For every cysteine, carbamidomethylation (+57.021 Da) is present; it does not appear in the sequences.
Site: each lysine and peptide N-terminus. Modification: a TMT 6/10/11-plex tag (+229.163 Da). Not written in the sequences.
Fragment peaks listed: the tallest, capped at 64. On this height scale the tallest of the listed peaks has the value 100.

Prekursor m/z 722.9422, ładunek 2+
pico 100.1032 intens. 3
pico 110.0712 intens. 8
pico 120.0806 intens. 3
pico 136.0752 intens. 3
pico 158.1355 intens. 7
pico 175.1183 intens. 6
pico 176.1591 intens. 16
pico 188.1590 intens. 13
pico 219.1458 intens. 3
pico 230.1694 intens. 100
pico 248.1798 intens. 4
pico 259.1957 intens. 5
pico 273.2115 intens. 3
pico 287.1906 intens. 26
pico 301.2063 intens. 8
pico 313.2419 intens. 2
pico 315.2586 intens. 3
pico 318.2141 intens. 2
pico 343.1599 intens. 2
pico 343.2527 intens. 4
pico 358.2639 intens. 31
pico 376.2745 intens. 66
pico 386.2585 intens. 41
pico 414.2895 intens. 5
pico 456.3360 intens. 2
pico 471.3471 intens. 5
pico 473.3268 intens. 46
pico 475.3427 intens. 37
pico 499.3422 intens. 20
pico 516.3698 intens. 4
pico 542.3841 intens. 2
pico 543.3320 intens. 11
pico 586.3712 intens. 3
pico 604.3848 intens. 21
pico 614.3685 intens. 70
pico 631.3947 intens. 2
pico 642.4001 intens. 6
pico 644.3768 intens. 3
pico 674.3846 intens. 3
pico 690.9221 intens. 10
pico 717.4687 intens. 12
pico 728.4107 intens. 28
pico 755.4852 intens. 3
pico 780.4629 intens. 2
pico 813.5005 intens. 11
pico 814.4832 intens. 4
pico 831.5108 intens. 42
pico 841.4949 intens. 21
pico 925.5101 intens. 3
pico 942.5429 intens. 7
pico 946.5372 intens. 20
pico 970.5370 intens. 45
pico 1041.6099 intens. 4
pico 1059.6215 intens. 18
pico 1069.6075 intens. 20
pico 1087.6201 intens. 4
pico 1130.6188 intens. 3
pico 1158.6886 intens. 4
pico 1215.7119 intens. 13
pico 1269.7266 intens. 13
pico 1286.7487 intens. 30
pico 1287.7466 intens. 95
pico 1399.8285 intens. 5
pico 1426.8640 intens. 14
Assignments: 376.2745 -> y1, 475.3427 -> y2, 604.3848 -> y3, 717.4687 -> y4, 831.5108 -> y5, 946.5372 -> y6, 1059.6215 -> y7, 1158.6886 -> y8, 287.1906 -> b1, 386.2585 -> b2, 499.3422 -> b3, 614.3685 -> b4, 728.4107 -> b5, 841.4949 -> b6, 970.5370 -> b7, 1069.6075 -> b8, 586.3712 -> y3-H2O, 813.5005 -> y5-H2O, 814.4832 -> y5-NH3, 1041.6099 -> y7-H2O, 259.1957 -> a1, 358.2639 -> a2, 471.3471 -> a3, 942.5429 -> a7, 343.1599 -> int. LDN, 230.1694 -> whole tag
ID: GVLDNLEVK (secure)
PTMs: only the fixed ones | Molecular formula: C59[13C]8H115N13[15N]2O19 | Precursor error: -0.3 ppm | Bonds covered: 8 of 8 | Residues the ladder does not order: none

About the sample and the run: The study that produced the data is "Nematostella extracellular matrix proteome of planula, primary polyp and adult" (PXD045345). This one is from Nematostella vectensis. Sample details: material: decellularized mesoglea (extracellular matrix). Cleavage enzyme: trypsin. The peptides were measured on Q Exactive.